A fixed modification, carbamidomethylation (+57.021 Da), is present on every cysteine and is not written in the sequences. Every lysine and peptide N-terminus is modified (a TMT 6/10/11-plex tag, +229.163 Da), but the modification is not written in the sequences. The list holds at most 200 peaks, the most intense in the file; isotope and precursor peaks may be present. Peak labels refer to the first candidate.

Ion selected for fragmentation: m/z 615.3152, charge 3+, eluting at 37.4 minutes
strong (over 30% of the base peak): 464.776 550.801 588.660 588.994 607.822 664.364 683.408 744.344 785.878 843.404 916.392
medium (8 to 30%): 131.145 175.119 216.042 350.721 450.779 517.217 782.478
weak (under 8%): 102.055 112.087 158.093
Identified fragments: y1 +R at 175.12; y3 +Y(+79.97)V at 517.22; y5 +NI at 744.34; y7 +GD at 916.39; b4^2 at 350.72; b6^2 +VE at 464.78; b8^2 +GD at 550.80; b9^2 +N at 607.82; b10^2 +I at 664.36; b11^2 +Y(+79.97) at 785.88; y1-17 at 158.09; b4-17 at 683.41; b5-17 at 782.48; Imm-E at 102.06; Imm-R-17 at 112.09; Imm-Y(ph) at 216.04; tag reporter at 131.15
Best hit: NSLRVEGDNIY(+79.97)VR - firm
Molecular formula: C73[13C]4H128N22[15N]O27P
Precursor error: +2.5 ppm
Share of listed intensity explained: 70%
Cleavages seen: 7 of 12
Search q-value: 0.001
Organism: Homo sapiens
Measured neutral mass: 1842.924 Da
Order taken from the database: N1-R4, V5-E6, G7-D8

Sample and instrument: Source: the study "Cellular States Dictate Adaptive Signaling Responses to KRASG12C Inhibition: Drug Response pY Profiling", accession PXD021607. The sample analysed here came from Homo sapiens. The sample: material: KRAS G12C lung cancer cell lines; genotype: KRAS G12C; extract: phosphotyrosine peptide enrichment (anti-pY-1000 and IMAC). The peptides result from digestion with trypsin. Instrument used: Q Exactive.